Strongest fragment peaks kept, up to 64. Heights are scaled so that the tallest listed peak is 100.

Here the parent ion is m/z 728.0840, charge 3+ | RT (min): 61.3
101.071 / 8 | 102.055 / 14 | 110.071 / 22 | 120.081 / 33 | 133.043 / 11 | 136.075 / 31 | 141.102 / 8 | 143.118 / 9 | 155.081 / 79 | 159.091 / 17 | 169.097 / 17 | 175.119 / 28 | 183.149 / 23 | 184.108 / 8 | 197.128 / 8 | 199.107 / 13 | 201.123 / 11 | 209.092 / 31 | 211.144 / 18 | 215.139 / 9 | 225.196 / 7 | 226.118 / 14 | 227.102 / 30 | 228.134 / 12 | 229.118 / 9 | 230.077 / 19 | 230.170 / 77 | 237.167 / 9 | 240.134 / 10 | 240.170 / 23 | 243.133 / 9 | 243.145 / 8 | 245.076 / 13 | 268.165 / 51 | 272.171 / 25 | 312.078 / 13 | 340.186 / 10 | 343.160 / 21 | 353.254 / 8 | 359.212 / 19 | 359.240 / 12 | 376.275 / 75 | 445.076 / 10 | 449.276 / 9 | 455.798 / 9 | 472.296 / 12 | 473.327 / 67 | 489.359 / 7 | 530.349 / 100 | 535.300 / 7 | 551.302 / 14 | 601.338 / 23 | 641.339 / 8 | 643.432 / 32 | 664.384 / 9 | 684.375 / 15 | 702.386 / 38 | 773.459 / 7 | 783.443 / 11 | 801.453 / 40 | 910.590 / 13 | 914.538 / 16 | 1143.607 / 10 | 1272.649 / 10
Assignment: [TMT6plex]-ELETVLNDEPGLLGPK[TMT6plex] [very high, 99%]
PTMs: a TMT 6/10/11-plex tag on the N-terminus and a TMT 6/10/11-plex tag on K16; Precursor error: +0.1 ppm; Share of listed intensity explained: 50%; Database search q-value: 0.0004; Protein match: Nck-associated protein 1-like (Nckap1l, Q8K1X4); Species: Mus musculus; Measured neutral mass: 2181.230 Da; Order not shown by the fragments: N7-D8, P10-L12
Matched peaks:
101.071 / 8 ? | 102.055 / 14 Imm-E | 110.071 / 22 ? | 120.081 / 33 ? | 133.043 / 11 ? | 136.075 / 31 ? | 141.102 / 8 ? | 143.118 / 9 ? | 155.081 / 79 ? | 159.091 / 17 ? | 169.097 / 17 ? | 175.119 / 28 ? | 183.149 / 23 ? | 184.108 / 8 ? | 197.128 / 8 ? | 199.107 / 13 ? | 201.123 / 11 ? | 209.092 / 31 ? | 211.144 / 18 ? | 215.139 / 9 ? | 225.196 / 7 ? | 226.118 / 14 ? | 227.102 / 30 ? | 228.134 / 12 ? | 229.118 / 9 ? | 230.077 / 19 ? | 230.170 / 77 tag ion | 237.167 / 9 y2++ | 240.134 / 10 ? | 240.170 / 23 ? | 243.133 / 9 ? | 243.145 / 8 ? | 245.076 / 13 ? | 268.165 / 51 internal PGL | 272.171 / 25 ? | 312.078 / 13 ? | 340.186 / 10 ? | 343.160 / 21 internal LND | 353.254 / 8 ? | 359.212 / 19 b1 | 359.240 / 12 ? | 376.275 / 75 y1 | 445.076 / 10 ? | 449.276 / 9 ? | 455.798 / 9 y7++ | 472.296 / 12 b2 | 473.327 / 67 y2 | 489.359 / 7 ? | 530.349 / 100 y3 | 535.300 / 7 ? | 551.302 / 14 ? | 601.338 / 23 b3 | 641.339 / 8 ? | 643.432 / 32 y4 | 664.384 / 9 ? | 684.375 / 15 b4-H2O | 702.386 / 38 b4 | 773.459 / 7 a5 | 783.443 / 11 b5-H2O | 801.453 / 40 b5 | 910.590 / 13 y7 | 914.538 / 16 b6 | 1143.607 / 10 b8 | 1272.649 / 10 b9

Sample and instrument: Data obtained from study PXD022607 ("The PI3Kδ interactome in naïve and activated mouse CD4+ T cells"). This sample is of Mus musculus origin. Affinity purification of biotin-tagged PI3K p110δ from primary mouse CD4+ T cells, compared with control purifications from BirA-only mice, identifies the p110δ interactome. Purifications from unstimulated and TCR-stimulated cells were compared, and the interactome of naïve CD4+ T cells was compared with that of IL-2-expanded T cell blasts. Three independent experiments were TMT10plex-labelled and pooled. Experimental condition: material: CD4+ T cell blasts; extract: streptavidin affinity purification; mixed: p110δ-AviTag vs control pull-down, unstimulated vs TCR-stimulated. Digestion of the proteins employed trypsin. MS2 spectra: HCD, acquired on Q Exactive Plus.